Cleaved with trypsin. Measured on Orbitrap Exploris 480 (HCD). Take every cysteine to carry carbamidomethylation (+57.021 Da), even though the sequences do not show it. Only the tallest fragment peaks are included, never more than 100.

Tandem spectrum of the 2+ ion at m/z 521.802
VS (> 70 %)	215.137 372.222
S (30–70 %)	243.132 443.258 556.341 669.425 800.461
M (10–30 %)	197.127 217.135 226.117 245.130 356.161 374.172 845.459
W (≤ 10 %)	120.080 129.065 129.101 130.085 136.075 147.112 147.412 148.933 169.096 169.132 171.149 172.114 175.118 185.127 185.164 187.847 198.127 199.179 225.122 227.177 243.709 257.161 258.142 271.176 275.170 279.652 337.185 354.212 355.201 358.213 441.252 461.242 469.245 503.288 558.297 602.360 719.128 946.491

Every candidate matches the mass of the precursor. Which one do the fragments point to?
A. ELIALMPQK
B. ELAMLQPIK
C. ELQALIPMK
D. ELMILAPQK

It's D: ELMILAPQK.

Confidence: 99%
Ions assigned: 129.101 is y1-H2O, 130.085 is y1-NH3, 147.112 is y1, 169.096 is int(AP), 185.127 is int(LA), 215.137 is a2, 217.135 is int(LM-CO), 225.122 is b2-H2O, 226.117 is int(PQ), 243.132 is b2, 245.130 is int(LM), 257.161 is y2-H2O, 258.142 is y2-NH3, 275.170 is y2, 354.212 is y3-H2O, 356.161 is b3-H2O, 358.213 is int(LMI), 372.222 is y3, 374.172 is b3, 443.258 is y4, 469.245 is b4-H2O, 556.341 is y5, 669.425 is y6, 800.461 is y7